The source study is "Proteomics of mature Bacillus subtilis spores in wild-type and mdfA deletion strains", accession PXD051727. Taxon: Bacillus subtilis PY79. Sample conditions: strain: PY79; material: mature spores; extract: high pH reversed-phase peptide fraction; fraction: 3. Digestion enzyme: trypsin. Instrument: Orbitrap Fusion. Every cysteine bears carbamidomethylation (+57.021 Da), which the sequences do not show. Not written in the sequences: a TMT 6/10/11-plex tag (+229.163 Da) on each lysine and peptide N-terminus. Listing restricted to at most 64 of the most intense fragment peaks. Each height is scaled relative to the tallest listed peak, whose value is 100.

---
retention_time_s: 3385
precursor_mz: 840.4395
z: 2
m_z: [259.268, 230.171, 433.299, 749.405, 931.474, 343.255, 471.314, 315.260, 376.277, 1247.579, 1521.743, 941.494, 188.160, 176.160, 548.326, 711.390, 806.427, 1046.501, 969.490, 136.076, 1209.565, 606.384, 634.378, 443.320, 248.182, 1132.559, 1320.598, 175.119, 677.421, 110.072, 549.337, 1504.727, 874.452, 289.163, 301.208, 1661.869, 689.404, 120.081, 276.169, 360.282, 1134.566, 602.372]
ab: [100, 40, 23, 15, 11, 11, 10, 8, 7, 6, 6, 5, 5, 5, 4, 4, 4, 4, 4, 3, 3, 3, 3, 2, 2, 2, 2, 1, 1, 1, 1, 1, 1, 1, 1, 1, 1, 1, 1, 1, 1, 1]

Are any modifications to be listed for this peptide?
Yes, it bears deamidation on N4 and deamidation on N8.

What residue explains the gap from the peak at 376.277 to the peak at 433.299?
The gap amounts to 57.022; the matching residue is glycine (G) at residue mass 57.021.

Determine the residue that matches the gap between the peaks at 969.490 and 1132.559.
Delta = 163.069; match: tyrosine (Y) (residue mass 163.063).

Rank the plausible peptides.
LQYN[Deamidated]GYYN[Deamidated]GK
Confidence: 0.99

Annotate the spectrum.
Imm-Y = 136.08, whole tag = 230.17, a1 = 315.26, b1 = 343.26, y1 = 376.28, y2 = 433.30, a2 = 443.32, b2 = 471.31, y3 = 548.33, a3 = 606.38, b3 = 634.38, y4 = 711.39, b4 = 749.41, b5 = 806.43, y5 = 874.45, y6 = 931.47, a6 = 941.49, b6 = 969.49, y7 = 1046.50, b7 = 1132.56, y8 = 1209.57, b8 = 1247.58, y9-NH3 = 1320.60

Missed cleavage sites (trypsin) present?
No site was missed.